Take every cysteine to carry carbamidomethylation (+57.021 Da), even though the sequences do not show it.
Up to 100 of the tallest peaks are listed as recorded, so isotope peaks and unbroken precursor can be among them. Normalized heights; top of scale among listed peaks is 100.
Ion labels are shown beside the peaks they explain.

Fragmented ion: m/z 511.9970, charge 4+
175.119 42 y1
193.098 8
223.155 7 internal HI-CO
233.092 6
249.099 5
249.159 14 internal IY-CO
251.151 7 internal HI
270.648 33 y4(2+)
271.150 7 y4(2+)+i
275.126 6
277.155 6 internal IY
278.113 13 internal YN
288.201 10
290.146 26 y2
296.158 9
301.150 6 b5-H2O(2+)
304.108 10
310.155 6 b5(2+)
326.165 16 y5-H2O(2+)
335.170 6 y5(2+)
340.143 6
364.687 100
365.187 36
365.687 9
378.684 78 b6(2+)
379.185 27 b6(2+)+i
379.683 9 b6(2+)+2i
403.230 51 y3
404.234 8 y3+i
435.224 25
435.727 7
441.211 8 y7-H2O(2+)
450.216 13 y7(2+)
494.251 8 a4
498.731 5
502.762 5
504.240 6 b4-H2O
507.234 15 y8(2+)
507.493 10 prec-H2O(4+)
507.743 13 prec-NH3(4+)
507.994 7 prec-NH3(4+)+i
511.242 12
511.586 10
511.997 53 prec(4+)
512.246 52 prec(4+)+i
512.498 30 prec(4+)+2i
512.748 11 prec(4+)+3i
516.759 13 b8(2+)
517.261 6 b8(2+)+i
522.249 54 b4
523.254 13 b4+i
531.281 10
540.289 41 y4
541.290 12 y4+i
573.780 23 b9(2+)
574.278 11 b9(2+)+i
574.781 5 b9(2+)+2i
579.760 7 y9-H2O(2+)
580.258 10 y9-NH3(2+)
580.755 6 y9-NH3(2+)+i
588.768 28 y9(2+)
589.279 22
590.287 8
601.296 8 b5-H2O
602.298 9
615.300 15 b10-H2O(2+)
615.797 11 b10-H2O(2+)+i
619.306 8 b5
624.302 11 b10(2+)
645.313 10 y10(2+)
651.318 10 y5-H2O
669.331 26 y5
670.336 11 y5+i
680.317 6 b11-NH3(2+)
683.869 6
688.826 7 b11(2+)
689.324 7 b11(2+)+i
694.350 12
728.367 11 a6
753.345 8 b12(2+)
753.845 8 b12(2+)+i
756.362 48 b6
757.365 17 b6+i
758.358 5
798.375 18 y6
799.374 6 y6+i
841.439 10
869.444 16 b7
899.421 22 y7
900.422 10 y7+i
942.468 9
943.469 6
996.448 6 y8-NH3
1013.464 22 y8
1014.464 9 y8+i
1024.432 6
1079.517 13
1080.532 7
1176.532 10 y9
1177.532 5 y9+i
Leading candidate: MRFSPHIYNTEEHIDR
Probability: 99%
PTMs: none | Molecular formula: C89H133N27O27S | Monoisotopic mass: 2043.9585 Da | Explained intensity: 75% | Bond coverage: 12 of 15 | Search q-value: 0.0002 | Stretches of unproven order: M1-S4

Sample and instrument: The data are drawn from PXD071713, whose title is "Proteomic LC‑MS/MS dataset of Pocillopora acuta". Taxonomy: Pocillopora acuta. Experimental condition: material: whole larvae (pool of 10); time: planula larva. enzyme=trypsin. Spectra were recorded on Q Exactive HF using HCD fragmentation.